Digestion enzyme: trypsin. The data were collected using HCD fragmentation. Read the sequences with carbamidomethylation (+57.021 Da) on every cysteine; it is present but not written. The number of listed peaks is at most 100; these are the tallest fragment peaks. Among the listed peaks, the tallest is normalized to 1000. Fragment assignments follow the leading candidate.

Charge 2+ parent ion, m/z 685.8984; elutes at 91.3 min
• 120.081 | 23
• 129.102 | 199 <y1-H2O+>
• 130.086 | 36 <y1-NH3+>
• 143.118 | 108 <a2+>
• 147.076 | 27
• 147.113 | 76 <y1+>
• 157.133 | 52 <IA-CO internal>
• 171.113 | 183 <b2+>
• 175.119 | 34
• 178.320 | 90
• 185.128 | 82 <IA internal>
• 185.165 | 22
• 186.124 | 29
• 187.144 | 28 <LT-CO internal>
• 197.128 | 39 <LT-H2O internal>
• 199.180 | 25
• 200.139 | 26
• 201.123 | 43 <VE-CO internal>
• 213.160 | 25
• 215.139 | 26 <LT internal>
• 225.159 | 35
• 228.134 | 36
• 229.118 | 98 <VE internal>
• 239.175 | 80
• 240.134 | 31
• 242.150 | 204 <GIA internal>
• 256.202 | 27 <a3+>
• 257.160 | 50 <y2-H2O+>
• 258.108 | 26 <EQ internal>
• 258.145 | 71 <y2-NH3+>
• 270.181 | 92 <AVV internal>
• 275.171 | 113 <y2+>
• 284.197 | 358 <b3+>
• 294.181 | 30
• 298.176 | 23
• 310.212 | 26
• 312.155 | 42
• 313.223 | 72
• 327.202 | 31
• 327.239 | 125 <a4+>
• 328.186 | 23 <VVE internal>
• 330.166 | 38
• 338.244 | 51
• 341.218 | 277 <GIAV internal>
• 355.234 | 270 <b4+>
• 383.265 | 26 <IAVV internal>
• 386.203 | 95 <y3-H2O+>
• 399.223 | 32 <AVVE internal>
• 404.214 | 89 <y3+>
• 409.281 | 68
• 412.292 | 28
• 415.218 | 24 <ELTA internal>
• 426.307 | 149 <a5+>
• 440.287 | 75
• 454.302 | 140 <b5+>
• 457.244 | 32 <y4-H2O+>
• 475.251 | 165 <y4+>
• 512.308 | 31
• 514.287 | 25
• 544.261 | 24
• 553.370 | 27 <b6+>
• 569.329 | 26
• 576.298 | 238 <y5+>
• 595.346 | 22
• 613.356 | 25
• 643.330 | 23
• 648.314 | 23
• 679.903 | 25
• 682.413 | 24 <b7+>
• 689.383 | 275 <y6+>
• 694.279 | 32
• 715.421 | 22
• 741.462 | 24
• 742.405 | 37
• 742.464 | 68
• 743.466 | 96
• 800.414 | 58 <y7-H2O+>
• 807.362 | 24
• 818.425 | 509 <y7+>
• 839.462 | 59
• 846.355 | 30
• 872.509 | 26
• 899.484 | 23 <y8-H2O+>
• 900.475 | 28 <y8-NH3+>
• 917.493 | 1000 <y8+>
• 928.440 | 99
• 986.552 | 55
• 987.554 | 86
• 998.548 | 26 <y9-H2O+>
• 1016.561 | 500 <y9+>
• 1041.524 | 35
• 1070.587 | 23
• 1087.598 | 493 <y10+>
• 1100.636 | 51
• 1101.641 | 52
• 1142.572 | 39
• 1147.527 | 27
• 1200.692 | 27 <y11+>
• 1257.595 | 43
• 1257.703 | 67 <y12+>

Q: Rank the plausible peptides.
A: {"LGIAVVELTAEQK": "99%"}

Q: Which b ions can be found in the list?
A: b2, b3, b4, b5, b6 and b7.

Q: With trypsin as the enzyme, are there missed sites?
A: There are none.

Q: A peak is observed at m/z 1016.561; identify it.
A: Peak at m/z 1016.561, assigned y9+: the last 9 residues (VVELTAEQK), charge 1+.

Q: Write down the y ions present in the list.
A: y1, y2, y3, y4, y5, y6, y7, y8, y9, y10, y11 and y12.